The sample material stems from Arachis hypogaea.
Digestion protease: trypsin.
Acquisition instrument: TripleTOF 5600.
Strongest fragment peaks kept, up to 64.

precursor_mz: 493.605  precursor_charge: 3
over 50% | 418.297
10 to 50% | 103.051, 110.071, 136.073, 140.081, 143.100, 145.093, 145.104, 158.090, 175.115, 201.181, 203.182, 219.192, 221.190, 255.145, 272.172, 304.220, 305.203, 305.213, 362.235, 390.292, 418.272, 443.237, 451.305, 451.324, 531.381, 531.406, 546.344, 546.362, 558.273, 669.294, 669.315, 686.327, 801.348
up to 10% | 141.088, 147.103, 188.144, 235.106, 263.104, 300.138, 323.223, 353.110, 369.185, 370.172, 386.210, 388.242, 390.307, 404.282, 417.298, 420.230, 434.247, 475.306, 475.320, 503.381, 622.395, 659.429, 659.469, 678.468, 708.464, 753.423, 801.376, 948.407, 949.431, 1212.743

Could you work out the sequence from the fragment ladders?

Neutral precursor mass: 1477.793 Da, from m/z 493.605 at charge 3+.

From the C-terminus, the y series, with water plus one proton (19.018) as its origin:
y2 272.172: +253.154 = a gap consistent with P + R
y3 386.210: +114.038 = N
y4 443.237: +57.027 = G
y5 558.273: +115.036 = D
y6 686.327: +128.054 = Q
y7 801.348: +115.021 = D
y8 948.407: +147.059 = F
End of the y ladder to MH+: 530.39 = possibly L/I + L/I, after taking off the terminal +304.21

b ions read from the N-terminal end; the starting point is a proton (1.007):
b1 418.297: +417.290 = L/I with the terminal +304.21
b2 531.381: +113.084 = L/I

What the steps support is (itraq8)-LLFDQDGN(253.154 Da); they leave the rest open. Read L as L or I.

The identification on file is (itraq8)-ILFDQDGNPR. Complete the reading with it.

253.154 = PR (calculated 253.154)
The peptide's calculated mass is 1477.783 Da.

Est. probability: 0.99
Assigned peaks: 272.17 [y2], 386.21 [y3], 443.24 [y4], 558.27 [y5], 686.33 [y6], 801.35 [y7], 948.41 [y8], 418.30 [b1], 531.38 [b2], 158.09 [y1-NH3], 255.15 [y2-NH3], 369.19 [y3-NH3], 669.29 [y6-NH3], 390.31 [a1], 503.38 [a2], 305.21 [intact tag]